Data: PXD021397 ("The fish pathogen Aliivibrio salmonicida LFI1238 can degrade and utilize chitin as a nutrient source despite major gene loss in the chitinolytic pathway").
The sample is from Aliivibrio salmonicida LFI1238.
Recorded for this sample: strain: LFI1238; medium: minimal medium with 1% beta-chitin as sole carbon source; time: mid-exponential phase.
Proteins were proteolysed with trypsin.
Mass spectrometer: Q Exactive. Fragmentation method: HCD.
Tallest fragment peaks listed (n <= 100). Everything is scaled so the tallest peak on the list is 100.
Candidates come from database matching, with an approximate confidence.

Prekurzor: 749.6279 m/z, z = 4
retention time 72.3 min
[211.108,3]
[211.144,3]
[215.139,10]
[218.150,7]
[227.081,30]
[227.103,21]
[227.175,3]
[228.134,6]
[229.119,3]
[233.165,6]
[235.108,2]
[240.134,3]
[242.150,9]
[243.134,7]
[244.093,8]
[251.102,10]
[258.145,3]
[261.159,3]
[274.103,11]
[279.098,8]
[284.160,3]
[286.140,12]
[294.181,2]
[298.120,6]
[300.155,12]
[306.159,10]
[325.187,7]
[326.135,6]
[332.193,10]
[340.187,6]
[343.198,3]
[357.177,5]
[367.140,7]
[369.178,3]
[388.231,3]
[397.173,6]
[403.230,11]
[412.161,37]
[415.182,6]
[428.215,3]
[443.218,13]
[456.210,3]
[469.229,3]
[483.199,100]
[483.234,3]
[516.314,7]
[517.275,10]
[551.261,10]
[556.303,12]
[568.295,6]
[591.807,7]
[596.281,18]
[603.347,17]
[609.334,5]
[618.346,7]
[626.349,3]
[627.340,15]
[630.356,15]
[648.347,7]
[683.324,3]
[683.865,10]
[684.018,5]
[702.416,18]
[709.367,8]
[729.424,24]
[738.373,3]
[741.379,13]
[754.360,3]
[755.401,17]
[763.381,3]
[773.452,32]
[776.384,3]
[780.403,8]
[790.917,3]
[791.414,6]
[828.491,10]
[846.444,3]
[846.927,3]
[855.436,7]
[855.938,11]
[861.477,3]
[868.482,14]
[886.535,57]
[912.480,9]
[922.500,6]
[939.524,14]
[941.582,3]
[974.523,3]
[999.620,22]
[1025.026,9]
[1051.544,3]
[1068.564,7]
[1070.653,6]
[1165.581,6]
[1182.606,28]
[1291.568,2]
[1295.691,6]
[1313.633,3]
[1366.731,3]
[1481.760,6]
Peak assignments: 306.159 [y2]; 443.218 [y3]; 556.303 [y4]; 627.340 [y5]; 755.401 [y6]; 868.482 [y7]; 939.524 [y8]; 1068.564 [y9]; 1182.606 [y10]; 591.807 [y10 2+]; 1295.691 [y11]; 648.347 [y11 2+]; 1366.731 [y12]; 683.865 [y12 2+]; 1481.760 [y13]; 741.379 [y13 2+]; 790.917 [y14 2+]; 855.436 [y15 2+]; 1025.026 [y18 2+]; 242.150 [b3]; 343.198 [b4]; 738.373 [y6-NH3]; 922.500 [y8-NH3]; 1051.544 [y9-NH3]; 1165.581 [y10-NH3]; 846.927 [y15-NH3 2+]; 325.187 [b4-H2O]; 626.349 [b7-H2O]; 274.103 [internal TGD]; 286.140 [internal VDA]; 300.155 [internal DAI]; 340.187 [internal PEI]; 357.177 [internal INE]; 415.182 [internal EVDA]; 428.215 [internal AINE]; 469.229 [internal PEIE]; 568.295 [internal PEIEV]; 683.324 [internal PEIEVD]; 855.938 [y15 2+ isotope]
Possible sequences:
1. GIATSLTGDMPEIEVDAINEALQALHMR 99%
PTMs: none
Calculated monoisotopic mass: 2994.4791 Da
Precursor error: +1.1 ppm
Explained intensity: 33%
Bonds covered: 17 of 27
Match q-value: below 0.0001
Protein match: Peptidyl-prolyl cis-trans isomerase (fklB, B6ELM8)
Position in protein: 41-68
Taxon: Aliivibrio salmonicida
Measured neutral mass: 2994.482 Da
Residues whose order the peaks leave open: G1-A3, S5-M10, P11-I13, M27-R28